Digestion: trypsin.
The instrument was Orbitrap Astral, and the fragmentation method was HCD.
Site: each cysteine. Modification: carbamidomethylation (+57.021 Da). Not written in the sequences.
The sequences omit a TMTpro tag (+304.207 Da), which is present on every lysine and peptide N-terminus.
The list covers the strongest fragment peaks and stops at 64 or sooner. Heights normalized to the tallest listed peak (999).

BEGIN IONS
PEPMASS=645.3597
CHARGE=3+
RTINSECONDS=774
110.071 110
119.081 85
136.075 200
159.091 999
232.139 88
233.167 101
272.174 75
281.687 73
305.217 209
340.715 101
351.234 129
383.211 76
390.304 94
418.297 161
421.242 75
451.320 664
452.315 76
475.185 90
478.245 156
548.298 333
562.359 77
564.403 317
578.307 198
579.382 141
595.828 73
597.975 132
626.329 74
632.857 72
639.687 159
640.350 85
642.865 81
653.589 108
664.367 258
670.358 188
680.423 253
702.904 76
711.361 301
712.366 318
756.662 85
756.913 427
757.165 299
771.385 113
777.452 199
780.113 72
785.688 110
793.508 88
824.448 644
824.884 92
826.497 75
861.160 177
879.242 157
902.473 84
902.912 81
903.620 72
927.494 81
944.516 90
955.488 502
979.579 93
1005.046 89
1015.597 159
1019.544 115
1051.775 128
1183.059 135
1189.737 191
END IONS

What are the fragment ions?
| m/z | ion |
|---|---|
| 451.320 | y1 +K |
| 579.382 | y2 +Q |
| 680.423 | y3 +T |
| 340.715 | y3^2+ |
| 793.508 | y4 +L |
| 979.579 | y5 +W |
| 548.298 | b2 +DQ |
| 711.361 | b3 +Y |
| 824.448 | b4 +L |
| 955.488 | b5 +M |
| 562.359 | y2-NH3 |
| 927.494 | a5 |
| 639.687 | parent-NH3^3+ |
| 136.075 | imm. Y |
| 159.091 | imm. W |

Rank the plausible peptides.
DQYLMWLTQK 99%